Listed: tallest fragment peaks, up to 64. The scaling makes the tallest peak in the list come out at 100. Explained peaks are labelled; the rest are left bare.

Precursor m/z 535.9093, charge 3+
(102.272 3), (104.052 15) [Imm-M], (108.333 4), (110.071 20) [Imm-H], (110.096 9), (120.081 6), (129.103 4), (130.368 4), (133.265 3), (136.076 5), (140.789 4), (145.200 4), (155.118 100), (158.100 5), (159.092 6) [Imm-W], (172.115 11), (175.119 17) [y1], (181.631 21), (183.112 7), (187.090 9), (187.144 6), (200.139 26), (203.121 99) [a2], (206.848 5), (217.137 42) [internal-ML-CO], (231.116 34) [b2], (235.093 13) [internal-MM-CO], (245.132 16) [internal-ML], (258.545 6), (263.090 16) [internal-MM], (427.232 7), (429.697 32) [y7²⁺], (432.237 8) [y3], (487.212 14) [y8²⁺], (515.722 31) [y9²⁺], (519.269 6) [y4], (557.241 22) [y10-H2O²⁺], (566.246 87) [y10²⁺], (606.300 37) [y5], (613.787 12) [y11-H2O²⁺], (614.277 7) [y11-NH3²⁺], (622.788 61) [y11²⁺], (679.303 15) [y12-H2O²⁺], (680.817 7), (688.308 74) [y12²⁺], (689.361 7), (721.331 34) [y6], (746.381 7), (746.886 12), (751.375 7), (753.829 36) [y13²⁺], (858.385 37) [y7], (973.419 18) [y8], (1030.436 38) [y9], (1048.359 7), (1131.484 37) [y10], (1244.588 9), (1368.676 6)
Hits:
1. VMMLTGDHDSSAWR	high
Elemental formula: C67H104N20O22S2; Theoretical neutral mass: 1604.7075 Da; Matched intensity: 74%; Backbone bonds with an ion: 12 of 13; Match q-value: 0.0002; Stretches of unproven order: A12-W13

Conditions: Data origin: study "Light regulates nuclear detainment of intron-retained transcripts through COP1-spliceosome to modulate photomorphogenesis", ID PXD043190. Organism of origin: Arabidopsis thaliana. Sample conditions: genotype: DCS3 overexpression (HA tag); treatment: immunoprecipitation bait DCS3 (HA tag). Peptides were generated by digestion with trypsin. The measurements used Orbitrap Fusion as the mass spectrometer and HCD for fragmentation.